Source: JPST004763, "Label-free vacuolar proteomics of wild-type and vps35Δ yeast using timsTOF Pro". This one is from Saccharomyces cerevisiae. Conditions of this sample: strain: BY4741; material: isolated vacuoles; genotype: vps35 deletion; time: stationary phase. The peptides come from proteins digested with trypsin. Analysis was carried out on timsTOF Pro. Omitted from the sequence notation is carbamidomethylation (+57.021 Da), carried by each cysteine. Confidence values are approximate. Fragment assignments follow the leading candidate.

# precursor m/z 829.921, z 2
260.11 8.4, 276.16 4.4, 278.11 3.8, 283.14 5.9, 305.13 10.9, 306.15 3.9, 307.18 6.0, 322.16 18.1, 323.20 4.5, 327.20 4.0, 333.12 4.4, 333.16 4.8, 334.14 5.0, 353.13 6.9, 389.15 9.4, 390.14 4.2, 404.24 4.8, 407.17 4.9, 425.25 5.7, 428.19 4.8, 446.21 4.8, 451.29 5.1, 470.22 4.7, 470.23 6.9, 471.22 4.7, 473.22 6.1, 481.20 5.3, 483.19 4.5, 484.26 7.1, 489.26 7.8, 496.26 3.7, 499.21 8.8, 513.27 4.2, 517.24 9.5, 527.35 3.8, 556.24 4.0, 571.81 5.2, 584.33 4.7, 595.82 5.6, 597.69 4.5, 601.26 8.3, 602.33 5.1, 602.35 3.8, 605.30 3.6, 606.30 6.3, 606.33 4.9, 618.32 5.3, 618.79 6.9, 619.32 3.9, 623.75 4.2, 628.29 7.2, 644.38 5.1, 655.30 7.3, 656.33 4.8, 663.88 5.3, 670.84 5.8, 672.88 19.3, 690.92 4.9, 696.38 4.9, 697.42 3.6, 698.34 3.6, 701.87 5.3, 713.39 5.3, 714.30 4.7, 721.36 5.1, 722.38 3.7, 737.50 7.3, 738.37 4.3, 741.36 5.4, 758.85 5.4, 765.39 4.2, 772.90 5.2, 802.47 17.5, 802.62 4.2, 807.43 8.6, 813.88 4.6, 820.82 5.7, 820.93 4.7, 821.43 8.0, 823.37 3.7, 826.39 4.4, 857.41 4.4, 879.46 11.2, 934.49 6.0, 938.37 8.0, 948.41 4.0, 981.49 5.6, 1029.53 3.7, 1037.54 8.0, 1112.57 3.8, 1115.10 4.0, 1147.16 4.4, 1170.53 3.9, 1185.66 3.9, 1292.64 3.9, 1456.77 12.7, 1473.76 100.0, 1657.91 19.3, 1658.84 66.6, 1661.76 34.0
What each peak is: 1473.76 (y14); 1658.84 (precursor); 802.47 (y7); 499.21 (b5); 601.26 (internal PSEGVM); 821.43 (precursor-NH3 2+); 489.26 (y4); 655.30 (b7); 283.14 (b3); 481.20 (b5-H2O); 571.81 (y11-H2O 2+); 772.90 (y15 2+); 584.33 (y5-H2O); 820.93 (precursor-H2O 2+); 471.22 (a5); 276.16 (y2); 556.24 (b6); 327.20 (internal LNV); 602.35 (y5); 697.42 (y6-H2O)
Suggested sequence: NAPSEGVMASLLNVEK (99%)
PTMs: none
Molecular formula: C70H119N19O25S
Calculated monoisotopic mass: 1657.8345 Da
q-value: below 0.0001
From protein: Chromatin-remodeling ATPase INO80 (INO80, P53115)
Protein positions: 1180-1195
Protein's organism: Saccharomyces cerevisiae
Measured neutral mass: 1657.827 Da